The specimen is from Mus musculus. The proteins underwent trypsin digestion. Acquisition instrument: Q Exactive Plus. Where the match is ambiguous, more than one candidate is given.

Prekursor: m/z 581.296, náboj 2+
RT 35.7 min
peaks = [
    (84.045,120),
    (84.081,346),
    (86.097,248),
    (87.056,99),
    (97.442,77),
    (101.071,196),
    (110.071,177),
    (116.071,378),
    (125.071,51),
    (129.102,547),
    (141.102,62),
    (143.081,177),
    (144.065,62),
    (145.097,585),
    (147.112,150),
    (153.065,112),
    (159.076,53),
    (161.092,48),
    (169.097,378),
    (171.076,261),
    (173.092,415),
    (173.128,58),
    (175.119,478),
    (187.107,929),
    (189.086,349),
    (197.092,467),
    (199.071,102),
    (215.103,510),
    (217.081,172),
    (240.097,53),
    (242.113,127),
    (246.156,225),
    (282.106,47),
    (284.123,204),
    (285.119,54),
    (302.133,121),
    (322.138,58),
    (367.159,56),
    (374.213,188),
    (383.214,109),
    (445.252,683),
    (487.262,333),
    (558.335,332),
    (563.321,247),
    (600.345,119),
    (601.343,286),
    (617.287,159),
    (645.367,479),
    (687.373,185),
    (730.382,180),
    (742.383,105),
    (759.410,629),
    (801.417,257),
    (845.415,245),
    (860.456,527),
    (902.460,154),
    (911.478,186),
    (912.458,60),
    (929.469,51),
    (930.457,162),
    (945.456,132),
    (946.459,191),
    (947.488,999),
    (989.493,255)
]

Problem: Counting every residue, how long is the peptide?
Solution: 11 amino acid residues.

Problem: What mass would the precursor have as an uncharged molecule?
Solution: Result 1160.577 Da; calc: (m/z − 1.00728) × 2.

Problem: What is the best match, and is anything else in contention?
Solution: [Acetyl]-TASTNSIAQAR
Reliability: very likely, 90%
Also possible: -

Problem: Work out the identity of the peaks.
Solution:
immonium Q-NH3: 84.045
immonium L/I: 86.097
immonium N: 87.056
immonium Q: 101.071
a1: 116.071
b1: 144.065
int. AS: 159.076
int. ST-CO: 161.092
int. ST-H2O: 171.076
y1: 175.119
a2: 187.107
int. ST: 189.086
b2-H2O: 197.092
b2: 215.103
y2: 246.156
b3-H2O: 284.123
b3: 302.133
y3: 374.213
y4: 445.252
y5: 558.335
y6: 645.367
y7-NH3: 742.383
y7: 759.410
y8: 860.456
y9-NH3: 930.457
y9: 947.488